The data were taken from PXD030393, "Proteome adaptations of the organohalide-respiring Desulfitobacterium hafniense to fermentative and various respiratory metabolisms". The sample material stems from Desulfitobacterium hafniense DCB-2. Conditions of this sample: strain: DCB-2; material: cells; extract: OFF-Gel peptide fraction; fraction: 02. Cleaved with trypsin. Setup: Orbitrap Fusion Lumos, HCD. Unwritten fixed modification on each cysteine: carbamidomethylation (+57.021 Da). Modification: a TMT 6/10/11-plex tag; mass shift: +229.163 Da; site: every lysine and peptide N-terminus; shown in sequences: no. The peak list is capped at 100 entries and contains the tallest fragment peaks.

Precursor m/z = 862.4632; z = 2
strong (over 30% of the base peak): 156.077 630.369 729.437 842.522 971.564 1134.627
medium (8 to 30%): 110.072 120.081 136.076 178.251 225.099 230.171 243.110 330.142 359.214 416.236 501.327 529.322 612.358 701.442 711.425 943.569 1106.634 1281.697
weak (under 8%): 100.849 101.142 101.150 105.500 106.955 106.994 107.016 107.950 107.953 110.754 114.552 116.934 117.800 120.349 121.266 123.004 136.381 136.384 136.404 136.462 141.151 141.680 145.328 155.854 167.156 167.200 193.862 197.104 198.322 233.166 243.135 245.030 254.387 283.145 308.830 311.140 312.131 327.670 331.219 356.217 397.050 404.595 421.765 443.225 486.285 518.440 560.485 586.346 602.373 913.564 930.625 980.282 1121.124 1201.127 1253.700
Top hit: EGLTVLEYFISSH
Confidence in the match: near certain, 99%
Modified residues: only the fixed ones
Share of listed intensity explained: 84%
Cleavages seen: 12 of 12
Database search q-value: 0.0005
From protein: DNA-directed RNA polymerase subunit beta' (rpoC, Q250N9)
Location: 731-743
Specificity: one end was not made by the enzyme
Stretches of unproven order: none
Assigned peaks: imm H 110.07, imm F 120.08, imm Y 136.08, y1 156.08, y2-H2O 225.10, whole tag 230.17, y2 243.11, int. LE 243.14, int. YF-CO 283.15, int. YF 311.14, y3-H2O 312.13, y3 330.14, a1 331.22, b1 359.21, b2 416.24, y4 443.23, a3 501.33, b3 529.32, a4 602.37, b4-H2O 612.36, b4 630.37, a5 701.44, b5-H2O 711.43, b5 729.44, b6 842.52, a7 943.57, b7 971.56, a8 1106.63, b8 1134.63, a9 1253.70, b9 1281.70